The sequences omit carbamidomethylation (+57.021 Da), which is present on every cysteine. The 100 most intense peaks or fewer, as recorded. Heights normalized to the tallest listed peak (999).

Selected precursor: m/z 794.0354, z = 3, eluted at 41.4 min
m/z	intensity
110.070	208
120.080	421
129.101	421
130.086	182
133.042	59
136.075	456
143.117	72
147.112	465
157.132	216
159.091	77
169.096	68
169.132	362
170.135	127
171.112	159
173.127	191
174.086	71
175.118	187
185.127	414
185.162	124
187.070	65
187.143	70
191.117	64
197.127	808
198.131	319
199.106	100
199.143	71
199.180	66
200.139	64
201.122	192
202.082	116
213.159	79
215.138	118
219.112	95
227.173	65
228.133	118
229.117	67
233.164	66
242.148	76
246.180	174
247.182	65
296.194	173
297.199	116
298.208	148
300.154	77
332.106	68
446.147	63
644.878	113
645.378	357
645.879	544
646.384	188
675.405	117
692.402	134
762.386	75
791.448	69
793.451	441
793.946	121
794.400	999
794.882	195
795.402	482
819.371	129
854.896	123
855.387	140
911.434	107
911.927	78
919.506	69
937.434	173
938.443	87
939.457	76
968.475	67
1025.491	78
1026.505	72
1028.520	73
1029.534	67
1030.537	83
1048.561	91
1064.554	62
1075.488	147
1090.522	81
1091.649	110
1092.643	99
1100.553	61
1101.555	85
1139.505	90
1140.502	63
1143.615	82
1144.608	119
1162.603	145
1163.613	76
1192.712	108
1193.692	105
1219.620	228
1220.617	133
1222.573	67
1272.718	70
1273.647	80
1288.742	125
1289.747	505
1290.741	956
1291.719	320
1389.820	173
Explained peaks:
* 147.11 = y1
* 246.18 = y2
* 675.41 = y7
* 819.37 = y16++
* 854.90 = y17++
* 911.43 = y18++
* 1025.49 = y20++
* 202.08 = b2
* 446.15 = b4
* 129.10 = y1-H2O
* 130.09 = y1-NH3
* 919.51 = y9-H2O
* 1064.55 = y11-NH3
* 174.09 = a2
* 133.04 = Imm-C(cam)
* 136.08 = Imm-Y
* 247.18 = y2 isotope
Likeliest peptide: NSEDLIAATSDCGSYVALSSAVK with a sodium ion in place of a proton (+21.982 Da); the site is not settled (prob. 0.40)
Neutral mass: 2379.084 Da

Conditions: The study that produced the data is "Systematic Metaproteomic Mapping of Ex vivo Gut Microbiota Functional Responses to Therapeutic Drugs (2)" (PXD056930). Experimental condition: organism: human gut metagenome; material: feces (ex vivo cultured gut microbiota). The peptides come from proteins digested with trypsin. Tandem mass spectra were obtained on Orbitrap Exploris 480 by means of HCD fragmentation.